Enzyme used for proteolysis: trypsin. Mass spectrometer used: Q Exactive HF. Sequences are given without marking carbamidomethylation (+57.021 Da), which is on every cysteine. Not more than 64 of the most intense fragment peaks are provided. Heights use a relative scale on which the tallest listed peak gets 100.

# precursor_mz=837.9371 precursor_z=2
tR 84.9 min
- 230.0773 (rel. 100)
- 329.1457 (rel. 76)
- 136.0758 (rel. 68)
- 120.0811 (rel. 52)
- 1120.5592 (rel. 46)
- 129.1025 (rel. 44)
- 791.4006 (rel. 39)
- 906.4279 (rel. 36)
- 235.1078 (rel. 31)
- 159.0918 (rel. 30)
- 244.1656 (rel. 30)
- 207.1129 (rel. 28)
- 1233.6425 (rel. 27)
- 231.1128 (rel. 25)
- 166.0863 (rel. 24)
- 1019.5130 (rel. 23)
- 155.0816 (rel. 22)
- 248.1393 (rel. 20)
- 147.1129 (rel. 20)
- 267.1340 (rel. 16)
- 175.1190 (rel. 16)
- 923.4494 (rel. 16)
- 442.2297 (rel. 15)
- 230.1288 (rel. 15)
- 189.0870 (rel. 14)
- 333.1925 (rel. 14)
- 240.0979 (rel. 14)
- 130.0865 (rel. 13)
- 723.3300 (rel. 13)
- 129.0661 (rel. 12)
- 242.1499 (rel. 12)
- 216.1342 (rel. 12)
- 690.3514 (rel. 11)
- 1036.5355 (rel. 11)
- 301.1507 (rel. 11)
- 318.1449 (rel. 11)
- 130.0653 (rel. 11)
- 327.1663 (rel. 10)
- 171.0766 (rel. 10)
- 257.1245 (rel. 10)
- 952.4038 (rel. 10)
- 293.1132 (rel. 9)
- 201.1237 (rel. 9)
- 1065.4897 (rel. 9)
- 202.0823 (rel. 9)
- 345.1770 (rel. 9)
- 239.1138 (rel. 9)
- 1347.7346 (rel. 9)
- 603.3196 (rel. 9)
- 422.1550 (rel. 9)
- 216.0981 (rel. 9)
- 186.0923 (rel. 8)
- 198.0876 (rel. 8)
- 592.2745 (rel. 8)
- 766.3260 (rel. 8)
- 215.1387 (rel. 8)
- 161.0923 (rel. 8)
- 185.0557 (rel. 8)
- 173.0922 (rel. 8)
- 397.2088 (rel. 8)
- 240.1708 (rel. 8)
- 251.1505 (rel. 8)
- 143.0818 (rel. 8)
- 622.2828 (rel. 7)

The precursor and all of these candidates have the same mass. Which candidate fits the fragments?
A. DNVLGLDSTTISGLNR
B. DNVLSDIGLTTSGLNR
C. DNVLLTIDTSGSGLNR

C
Matched b and y fragment ions: 5 for A, 5 for B and 11 for C.

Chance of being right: 99%
Fragment ions: y_1 at 175.1190 | a_2 at 202.0823 | b_2 at 230.0773 | a_3 at 301.1507 | b_3 at 329.1457 | b_4 at 442.2297 | y_6 at 603.3196 | y_7 at 690.3514 | y_8 at 791.4006 | y_9 at 906.4279 | y_10 at 1019.5130 | y_11 at 1120.5592 | y_12 at 1233.6425